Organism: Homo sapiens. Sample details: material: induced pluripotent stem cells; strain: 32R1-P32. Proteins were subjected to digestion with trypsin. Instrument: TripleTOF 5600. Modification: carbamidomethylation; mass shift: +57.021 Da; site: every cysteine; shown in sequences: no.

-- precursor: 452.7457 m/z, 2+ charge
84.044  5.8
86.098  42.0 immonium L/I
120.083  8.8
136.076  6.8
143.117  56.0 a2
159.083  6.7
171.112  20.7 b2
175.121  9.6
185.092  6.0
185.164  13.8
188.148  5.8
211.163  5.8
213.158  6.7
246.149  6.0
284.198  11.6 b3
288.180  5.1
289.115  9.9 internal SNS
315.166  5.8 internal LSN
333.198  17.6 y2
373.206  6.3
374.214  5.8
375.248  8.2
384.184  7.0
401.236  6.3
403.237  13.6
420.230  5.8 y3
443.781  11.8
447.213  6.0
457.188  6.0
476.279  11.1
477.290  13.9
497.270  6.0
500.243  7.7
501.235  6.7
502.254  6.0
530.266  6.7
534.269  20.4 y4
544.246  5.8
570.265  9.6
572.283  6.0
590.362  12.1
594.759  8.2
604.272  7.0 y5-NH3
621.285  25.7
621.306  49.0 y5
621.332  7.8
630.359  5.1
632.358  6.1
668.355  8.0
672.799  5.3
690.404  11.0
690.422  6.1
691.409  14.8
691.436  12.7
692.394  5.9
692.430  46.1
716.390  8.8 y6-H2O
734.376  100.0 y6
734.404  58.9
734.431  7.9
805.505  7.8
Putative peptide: GILSNSWK, probability 99%
Modifications: none
From protein: Nuclear cap-binding protein subunit 3 (NCBP3, Q53F19)
Order not fixed by the main ion series: G1-I2, W7-K8